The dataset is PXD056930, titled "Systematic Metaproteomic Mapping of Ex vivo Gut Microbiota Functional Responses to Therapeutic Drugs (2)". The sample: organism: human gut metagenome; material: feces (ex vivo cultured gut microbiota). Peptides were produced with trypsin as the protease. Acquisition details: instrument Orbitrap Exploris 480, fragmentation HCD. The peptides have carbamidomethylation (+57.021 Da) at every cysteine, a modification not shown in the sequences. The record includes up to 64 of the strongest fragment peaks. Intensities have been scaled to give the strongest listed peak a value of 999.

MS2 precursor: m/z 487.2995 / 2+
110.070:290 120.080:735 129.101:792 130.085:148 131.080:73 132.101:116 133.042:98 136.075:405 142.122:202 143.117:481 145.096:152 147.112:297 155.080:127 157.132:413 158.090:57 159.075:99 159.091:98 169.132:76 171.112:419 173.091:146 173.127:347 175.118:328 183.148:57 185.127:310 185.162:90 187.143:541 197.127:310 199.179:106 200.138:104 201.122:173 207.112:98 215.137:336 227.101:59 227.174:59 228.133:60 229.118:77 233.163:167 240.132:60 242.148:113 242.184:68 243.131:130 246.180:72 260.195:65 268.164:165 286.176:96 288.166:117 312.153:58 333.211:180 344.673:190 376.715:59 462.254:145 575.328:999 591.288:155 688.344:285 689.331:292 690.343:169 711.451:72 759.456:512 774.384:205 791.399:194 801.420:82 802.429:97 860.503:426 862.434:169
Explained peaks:
mz,ion
147.112,y1
246.180,y2
333.211,y3
462.254,y4
759.456,y7
860.503,y8
215.137,b2
286.176,b3
129.101,y1-H2O
130.085,y1-NH3
197.127,b2-H2O
268.164,b3-H2O
187.143,a2
What it could be:
1. ITAIIESVK	99%
Modifications: none
Formula: C44H80N10O14
Theoretical neutral mass: 972.5855 Da
Matched intensity: 30%
Bonds covered: 7 of 8
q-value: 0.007
Measured neutral mass: 972.584 Da